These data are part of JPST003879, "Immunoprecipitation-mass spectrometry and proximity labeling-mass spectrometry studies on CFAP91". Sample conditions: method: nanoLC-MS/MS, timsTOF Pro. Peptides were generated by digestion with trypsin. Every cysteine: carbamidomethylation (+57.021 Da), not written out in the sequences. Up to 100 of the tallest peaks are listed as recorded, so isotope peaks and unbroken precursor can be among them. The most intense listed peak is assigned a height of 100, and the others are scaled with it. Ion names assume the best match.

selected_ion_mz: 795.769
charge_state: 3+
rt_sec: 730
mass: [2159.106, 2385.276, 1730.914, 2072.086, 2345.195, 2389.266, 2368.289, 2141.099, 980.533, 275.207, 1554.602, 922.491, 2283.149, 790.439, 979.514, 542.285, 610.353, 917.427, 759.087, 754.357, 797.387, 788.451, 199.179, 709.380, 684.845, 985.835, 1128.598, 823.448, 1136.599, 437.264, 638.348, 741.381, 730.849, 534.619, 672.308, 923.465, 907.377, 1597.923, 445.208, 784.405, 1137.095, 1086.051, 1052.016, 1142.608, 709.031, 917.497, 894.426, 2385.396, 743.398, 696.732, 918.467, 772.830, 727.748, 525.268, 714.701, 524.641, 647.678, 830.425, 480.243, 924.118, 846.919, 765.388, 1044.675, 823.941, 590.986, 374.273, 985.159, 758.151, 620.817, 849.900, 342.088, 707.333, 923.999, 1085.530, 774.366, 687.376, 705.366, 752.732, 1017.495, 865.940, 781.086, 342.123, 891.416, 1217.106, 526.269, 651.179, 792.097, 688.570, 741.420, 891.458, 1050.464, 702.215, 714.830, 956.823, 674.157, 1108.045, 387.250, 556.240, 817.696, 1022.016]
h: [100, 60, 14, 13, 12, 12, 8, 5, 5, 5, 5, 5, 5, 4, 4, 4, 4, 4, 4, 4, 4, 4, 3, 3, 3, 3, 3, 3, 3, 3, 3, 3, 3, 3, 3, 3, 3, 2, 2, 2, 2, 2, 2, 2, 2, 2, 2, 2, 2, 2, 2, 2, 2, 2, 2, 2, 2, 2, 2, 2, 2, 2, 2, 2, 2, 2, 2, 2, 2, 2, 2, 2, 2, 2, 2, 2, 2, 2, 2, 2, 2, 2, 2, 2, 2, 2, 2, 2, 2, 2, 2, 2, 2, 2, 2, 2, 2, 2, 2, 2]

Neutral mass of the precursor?
Taking the proton mass 1.00728 off the m/z and then multiplying by 3 gives 2384.285 Da.

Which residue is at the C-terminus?
Lysine, i.e. K.

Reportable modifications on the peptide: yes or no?
No, there is none to report.

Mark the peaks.
y_2 275.21; y_3 374.27; y_7 788.45; y_8 917.50; y_15 1730.91; y_16++ 922.49; y_17++ 979.51; y_18 2072.09; y_19 2159.11; y_20++ 1136.60; b_5 542.29; y_19-H2O 2141.10; b_5-NH3 525.27; b_6-NH3 638.35; a_2 199.18; prec 2385.28; y_20++ isotope 1137.10

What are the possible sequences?
IISNNLSNIEELKEIDADVKK, confident

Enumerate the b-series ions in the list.
b5.